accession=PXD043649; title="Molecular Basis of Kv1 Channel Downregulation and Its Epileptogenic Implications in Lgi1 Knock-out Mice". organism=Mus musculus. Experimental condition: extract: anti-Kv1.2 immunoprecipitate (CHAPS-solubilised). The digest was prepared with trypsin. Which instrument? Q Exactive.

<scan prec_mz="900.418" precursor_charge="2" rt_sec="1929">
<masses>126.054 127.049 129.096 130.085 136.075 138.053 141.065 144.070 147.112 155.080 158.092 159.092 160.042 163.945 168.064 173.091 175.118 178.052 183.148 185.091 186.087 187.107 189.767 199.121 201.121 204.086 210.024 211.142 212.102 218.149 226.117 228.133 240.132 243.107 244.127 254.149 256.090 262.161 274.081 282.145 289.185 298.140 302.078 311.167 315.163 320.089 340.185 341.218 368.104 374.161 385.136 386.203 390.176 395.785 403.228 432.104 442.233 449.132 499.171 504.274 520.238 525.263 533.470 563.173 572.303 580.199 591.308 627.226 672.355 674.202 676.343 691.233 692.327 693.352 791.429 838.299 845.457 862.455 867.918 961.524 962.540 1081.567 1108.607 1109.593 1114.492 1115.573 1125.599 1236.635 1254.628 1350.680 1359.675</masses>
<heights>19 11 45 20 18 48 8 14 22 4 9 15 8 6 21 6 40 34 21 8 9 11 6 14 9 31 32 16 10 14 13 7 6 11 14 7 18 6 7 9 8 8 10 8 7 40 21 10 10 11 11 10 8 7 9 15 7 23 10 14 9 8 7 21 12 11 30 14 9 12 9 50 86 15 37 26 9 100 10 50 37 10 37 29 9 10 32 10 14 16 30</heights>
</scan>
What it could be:
* M[Oxidation]D[Carbamidomethyl]ENEFVAVTSTNAAK 45%
* [Carbamidomethyl]-M[Oxidation]DENEFVAVTSTNAAK 30%
Same sequence; the site is what is uncertain.
What each peak is for the leading candidate:
862.455: y9
961.524: y10
320.089: b2
1108.607: y11
791.429: y8
591.308: y6
449.132: b3
147.112: y1
563.173: b4
130.085: y1-NH3
256.090: b2-CH4SO
504.274: y5
218.149: y2
674.202: b5-H2O
385.136: b3-CH4SO
386.203: y4-NH3
302.078: b2-H2O
403.228: y4
201.121: y2-NH3
676.343: y13²⁺
289.185: y3